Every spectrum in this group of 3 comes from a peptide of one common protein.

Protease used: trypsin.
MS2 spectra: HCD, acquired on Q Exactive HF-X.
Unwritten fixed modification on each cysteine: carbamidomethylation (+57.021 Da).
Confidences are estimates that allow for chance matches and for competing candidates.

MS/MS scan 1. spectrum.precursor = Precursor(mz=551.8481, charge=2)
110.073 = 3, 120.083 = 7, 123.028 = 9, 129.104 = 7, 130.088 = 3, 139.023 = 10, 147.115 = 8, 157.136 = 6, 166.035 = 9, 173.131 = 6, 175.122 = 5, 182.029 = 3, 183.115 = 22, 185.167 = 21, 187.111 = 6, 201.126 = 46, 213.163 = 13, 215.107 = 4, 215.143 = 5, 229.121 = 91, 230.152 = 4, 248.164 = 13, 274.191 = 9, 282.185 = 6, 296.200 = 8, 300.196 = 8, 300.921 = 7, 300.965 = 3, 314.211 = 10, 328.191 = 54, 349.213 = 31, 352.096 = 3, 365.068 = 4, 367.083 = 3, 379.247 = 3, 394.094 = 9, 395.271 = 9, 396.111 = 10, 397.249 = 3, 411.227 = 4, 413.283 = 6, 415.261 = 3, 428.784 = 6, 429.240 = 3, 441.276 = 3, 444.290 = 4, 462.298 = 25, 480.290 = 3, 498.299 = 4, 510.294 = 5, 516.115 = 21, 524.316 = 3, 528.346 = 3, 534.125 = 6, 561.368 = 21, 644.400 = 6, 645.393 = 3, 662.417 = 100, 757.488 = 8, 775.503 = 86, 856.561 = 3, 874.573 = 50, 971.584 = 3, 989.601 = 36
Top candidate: LDVLTVLTTK - 99%
Explained peaks: 662.417 = y6, 229.121 = b2, 775.503 = y7, 328.191 = b3, 874.573 = y8, 201.126 = a2, 989.601 = y9, 349.213 = y3, 462.298 = y4, 185.167 = internal-VL-CO, 561.368 = y5, 213.163 = internal-VL, 248.164 = y2, 314.211 = internal-VLT, 757.488 = y7-H2O, 147.115 = y1, 300.196 = a3, 296.200 = internal-VLT-H2O, 129.104 = y1-H2O, 428.784 = y8-H2O^2+, 644.400 = y6-H2O, 187.111 = internal-DV-CO, 413.283 = a4, 215.143 = internal-LT, 215.107 = internal-DV, 444.290 = y4-H2O, 230.152 = y2-H2O, 856.561 = y8-H2O, 415.261 = internal-TVLT, 429.240 = internal-DVLT, 971.584 = y9-H2O, 379.247 = y7-H2O^2+, 130.088 = y1-NH3, 524.316 = b5-H2O, 645.393 = y6-NH3, 441.276 = b4

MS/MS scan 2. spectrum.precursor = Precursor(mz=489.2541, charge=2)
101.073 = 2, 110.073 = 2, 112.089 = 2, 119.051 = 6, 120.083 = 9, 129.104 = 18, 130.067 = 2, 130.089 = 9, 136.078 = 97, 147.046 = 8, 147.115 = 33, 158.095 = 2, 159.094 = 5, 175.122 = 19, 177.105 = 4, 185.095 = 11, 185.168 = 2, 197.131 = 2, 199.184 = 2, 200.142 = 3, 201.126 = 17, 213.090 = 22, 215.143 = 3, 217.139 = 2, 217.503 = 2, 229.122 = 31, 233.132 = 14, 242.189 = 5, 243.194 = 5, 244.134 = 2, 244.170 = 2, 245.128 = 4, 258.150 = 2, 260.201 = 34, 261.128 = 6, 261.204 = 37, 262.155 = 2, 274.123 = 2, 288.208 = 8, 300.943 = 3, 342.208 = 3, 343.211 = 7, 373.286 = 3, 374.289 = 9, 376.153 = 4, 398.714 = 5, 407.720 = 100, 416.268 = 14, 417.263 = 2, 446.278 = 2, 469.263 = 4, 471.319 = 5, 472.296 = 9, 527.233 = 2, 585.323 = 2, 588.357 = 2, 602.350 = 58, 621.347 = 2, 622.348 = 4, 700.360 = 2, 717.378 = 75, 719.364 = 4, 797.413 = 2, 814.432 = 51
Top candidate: YPDWQLR - 99%
Explained peaks: 407.720 = y6^2+, 136.078 = imm. Y, 717.378 = y5, 602.350 = y4, 814.432 = y6, 213.090 = internal-PD, 175.122 = y1, 233.132 = a2, 416.268 = y3, 185.095 = internal-PD-CO, 288.208 = y2, 261.128 = b2, 159.094 = imm. W, 398.714 = y6-H2O^2+, 376.153 = b3, 158.095 = y1-NH3, 527.233 = internal-PDWQ, 585.323 = y4-NH3, 101.073 = imm. Q, 797.413 = y6-NH3, 112.089 = imm. R-NH3

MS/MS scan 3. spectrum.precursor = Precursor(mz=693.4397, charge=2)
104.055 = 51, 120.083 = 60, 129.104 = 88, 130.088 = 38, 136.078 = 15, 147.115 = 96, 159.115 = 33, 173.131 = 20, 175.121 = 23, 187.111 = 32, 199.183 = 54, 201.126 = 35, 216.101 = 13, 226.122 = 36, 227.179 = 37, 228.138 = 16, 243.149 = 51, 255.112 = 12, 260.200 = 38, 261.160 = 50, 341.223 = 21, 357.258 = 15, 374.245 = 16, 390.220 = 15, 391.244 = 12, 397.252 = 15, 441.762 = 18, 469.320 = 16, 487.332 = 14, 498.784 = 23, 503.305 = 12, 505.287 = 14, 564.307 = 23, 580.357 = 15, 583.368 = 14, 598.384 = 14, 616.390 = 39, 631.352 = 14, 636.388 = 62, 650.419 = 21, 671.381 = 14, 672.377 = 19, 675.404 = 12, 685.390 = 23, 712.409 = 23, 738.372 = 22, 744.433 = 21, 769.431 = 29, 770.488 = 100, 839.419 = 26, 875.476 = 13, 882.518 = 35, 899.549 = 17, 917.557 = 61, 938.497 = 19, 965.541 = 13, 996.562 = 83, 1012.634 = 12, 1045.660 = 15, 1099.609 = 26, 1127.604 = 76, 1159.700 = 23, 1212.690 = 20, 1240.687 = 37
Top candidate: ILNKFPSVLINK - 99%
Explained peaks: 770.488 = y7, 147.115 = y1, 129.104 = y1-H2O, 917.557 = y8, 120.083 = imm. F, 199.183 = a2, 243.149 = y2-H2O, 261.160 = y2, 616.390 = b5, 130.088 = y1-NH3, 227.179 = b2, 882.518 = b8-NH3, 1159.700 = y10, 341.223 = b3, 441.762 = b8-NH3^2+, 899.549 = b8, 374.245 = y3, 469.320 = b4, 1045.660 = y9, 390.220 = internal-NKF, 397.252 = internal-PSVL, 580.357 = y10^2+, 598.384 = b5-H2O, 487.332 = y4, 503.305 = internal-LNKF, 1012.634 = b9
Looks chimeric with: DRVIVEGINMIK (2+, m/z 693.90): 260.200 = y2, 391.244 = y3, 505.287 = y4, 583.368 = b5, 712.409 = b6, 769.431 = b7, 996.562 = b9, 1127.604 = b10, 1240.687 = b11

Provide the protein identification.
Glycosyltransferase family 4 protein (CNY62_02900, A0A1D2KXV3, Brochothrix thermosphacta).

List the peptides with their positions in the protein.
ILNKFPSVLINK (78-89), LDVLTVLTTK (164-173), YPDWQLR (236-242).

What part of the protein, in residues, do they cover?
The protein has 383 residues and they cover 29 of them (8%).